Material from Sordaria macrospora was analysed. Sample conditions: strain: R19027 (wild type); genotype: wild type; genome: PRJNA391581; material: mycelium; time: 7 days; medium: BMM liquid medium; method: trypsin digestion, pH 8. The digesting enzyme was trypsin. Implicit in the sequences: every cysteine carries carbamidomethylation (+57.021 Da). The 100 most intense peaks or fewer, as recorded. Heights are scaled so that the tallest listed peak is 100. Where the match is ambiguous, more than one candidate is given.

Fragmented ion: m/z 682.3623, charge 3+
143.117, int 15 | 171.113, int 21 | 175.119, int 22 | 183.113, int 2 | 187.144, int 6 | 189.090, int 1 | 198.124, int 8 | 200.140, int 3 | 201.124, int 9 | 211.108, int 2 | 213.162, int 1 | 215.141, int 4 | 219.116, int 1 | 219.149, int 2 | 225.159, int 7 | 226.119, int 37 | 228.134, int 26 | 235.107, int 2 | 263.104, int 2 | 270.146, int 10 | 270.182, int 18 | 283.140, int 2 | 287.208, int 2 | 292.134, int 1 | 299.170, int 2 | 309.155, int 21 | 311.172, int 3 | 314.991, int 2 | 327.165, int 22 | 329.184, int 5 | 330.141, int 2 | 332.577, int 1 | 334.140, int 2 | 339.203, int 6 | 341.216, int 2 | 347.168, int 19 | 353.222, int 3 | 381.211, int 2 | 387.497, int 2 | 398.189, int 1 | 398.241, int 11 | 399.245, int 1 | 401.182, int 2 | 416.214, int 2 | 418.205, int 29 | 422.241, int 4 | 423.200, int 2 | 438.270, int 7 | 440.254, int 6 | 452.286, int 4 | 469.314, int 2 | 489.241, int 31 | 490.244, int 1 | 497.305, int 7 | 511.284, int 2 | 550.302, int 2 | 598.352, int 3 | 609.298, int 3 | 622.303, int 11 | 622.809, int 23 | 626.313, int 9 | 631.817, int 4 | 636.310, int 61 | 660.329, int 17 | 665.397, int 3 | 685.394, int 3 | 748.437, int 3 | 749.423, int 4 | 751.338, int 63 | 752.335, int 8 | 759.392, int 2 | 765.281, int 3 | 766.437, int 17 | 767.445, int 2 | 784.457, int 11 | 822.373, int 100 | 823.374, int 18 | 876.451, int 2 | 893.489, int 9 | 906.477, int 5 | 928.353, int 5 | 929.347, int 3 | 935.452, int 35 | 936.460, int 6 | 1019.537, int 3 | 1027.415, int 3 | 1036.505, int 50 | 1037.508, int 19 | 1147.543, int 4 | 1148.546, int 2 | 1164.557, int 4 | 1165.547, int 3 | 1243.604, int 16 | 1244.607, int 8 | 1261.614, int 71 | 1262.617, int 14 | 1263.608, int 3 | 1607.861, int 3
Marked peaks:
y1+: 175.12
y3+: 347.17
y4+: 418.21
y5+: 489.24
y6+: 636.31
y7+: 751.34
y8+: 822.37
y9+: 935.45
y10+: 1036.51
y11+: 1164.56
y12+: 1261.61
b2+: 171.11
b3+: 270.18
b4+: 398.24
b5+: 497.31
b6+: 598.35
b7+: 685.39
b8+: 784.46
y3-NH3+: 330.14
y4-NH3+: 401.18
y11-NH3+: 1147.54
y12-H2O+: 1243.60
y12-H2O++: 622.30
b4-NH3+: 381.21
a2+: 143.12
a5+: 469.31
internal-VT-H2O: 183.11
internal-TL-CO: 187.14
internal-PQ-CO: 198.12
internal-VQ-CO: 200.14
internal-VT: 201.12
internal-LV: 213.16
internal-TL: 215.14
internal-PQ: 226.12
internal-VQ: 228.13
internal-DF-CO: 235.11
internal-DF: 263.10
internal-PQT-H2O: 309.16
internal-QVT-H2O: 311.17
internal-PQT: 327.17
internal-QVT: 329.18
internal-ADF: 334.14
internal-LVQ: 341.22
internal-QVTS: 416.21
internal-PQTL: 440.25
internal-PQTLA: 511.28
internal-PQTLAD: 626.31
b4+ M+1: 399.25
y5+ M+1: 490.24
y7+ M+1: 752.34
y8+ M+1: 823.37
y9+ M+1: 936.46
y10+ M+1: 1037.51
y11-NH3+ M+1: 1148.55
y12-H2O+ M+1: 1244.61
y12+ M+1: 1262.62
Rank 1: GLVQVTSVPQTLADFAAGDR 0.99
Monoisotopic mass: 2044.0589 Da; Precursor mass error: +3.0 ppm; Share of listed intensity explained: 82%; Bonds covered: 17 of 19; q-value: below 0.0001; Observed mass: 2044.065 Da; Order taken from the database: G1-L2, G18-D19